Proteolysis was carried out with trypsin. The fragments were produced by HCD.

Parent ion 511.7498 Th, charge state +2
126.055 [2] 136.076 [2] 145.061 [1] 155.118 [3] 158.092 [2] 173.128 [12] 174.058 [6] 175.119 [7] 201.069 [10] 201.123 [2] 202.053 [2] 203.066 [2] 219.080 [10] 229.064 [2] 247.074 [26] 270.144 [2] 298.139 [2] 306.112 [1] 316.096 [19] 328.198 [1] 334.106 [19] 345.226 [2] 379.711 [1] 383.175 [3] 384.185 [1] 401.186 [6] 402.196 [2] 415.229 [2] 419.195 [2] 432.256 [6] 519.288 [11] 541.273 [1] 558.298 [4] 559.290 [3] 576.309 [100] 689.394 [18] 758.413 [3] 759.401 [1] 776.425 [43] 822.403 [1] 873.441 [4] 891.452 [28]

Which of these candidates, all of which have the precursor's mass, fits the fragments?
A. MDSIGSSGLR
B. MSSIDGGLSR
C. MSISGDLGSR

Option: A; peptide: MDSIGSSGLR.

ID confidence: 99%
Matched peaks:
145.06  internal-GS
158.09  y1-NH3
173.13  internal-SI-CO
175.12  y1
201.12  internal-SI
203.07  internal-DS
219.08  a2
229.06  b2-H2O
247.07  b2
306.11  a3
316.10  b3-H2O
328.20  y3-NH3
334.11  b3
345.23  y3
379.71  y8-H2O^2
415.23  y4-NH3
432.26  y4
519.29  y5
558.30  y6-H2O
576.31  y6
689.39  y7
758.41  y8-H2O
759.40  y8-NH3
776.43  y8
873.44  y9-H2O
891.45  y9